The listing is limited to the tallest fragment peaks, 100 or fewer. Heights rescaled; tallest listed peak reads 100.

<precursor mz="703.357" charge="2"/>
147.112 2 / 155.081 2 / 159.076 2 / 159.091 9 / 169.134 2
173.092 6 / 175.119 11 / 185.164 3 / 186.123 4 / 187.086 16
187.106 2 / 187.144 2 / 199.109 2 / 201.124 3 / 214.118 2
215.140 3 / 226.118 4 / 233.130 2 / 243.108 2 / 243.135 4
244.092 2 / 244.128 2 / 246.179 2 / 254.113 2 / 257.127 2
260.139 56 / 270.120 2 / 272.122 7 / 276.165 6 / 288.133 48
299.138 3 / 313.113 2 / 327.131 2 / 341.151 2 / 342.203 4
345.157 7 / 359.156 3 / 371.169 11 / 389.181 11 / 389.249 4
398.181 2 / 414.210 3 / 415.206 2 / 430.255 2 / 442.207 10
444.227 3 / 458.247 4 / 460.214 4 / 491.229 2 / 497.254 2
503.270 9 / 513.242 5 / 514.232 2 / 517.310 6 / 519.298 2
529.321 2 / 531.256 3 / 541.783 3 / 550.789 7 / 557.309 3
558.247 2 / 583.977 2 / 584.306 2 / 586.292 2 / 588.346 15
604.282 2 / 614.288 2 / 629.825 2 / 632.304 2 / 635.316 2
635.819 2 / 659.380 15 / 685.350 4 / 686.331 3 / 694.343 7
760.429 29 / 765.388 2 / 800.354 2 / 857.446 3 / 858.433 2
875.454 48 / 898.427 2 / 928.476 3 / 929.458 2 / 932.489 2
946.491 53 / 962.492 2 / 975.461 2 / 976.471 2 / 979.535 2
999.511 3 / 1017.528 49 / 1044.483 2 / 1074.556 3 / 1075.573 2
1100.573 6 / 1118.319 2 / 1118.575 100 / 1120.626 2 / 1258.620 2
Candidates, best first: {"TWTAADTAAQITR": 0.99}
Intensity explained: 76%
Cleavages seen: 11 of 12
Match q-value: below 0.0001
Precursor neutral mass: 1404.699 Da
Explained peaks:
155.081	int(TA-H2O)
159.091	W immonium
173.092	int(TA)
175.119	y1
187.144	int(IT-CO)
215.140	int(IT)
226.118	int(TAA-H2O)
244.128	int(TAA)
260.139	a2
270.120	b2-H2O
276.165	y2
288.133	b2
359.156	int(TAAD)
371.169	b3-H2O
389.181	b3
389.249	y3
442.207	b4-H2O
460.214	b4
513.242	b5-H2O
517.310	y4
531.256	b5
550.789	y11-H2O++
588.346	y5
659.380	y6
694.343	precursor-H2O++
760.429	y7
800.354	b8-H2O
857.446	y8-H2O
858.433	y8-NH3
875.454	y8
928.476	y9-H2O
929.458	y9-NH3
946.491	y9
999.511	y10-H2O
1017.528	y10
1100.573	y11-H2O
1118.575	y11

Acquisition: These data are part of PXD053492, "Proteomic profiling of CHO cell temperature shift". The sample was prepared from Cricetulus griseus. Conditions of this sample: strain: CHO-K1 (monoclonal antibody producing); material: cells; medium: SFM-II; treatment: temperature shift to 31 °C. The digestion used trypsin. Instrument: Orbitrap Eclipse, HCD.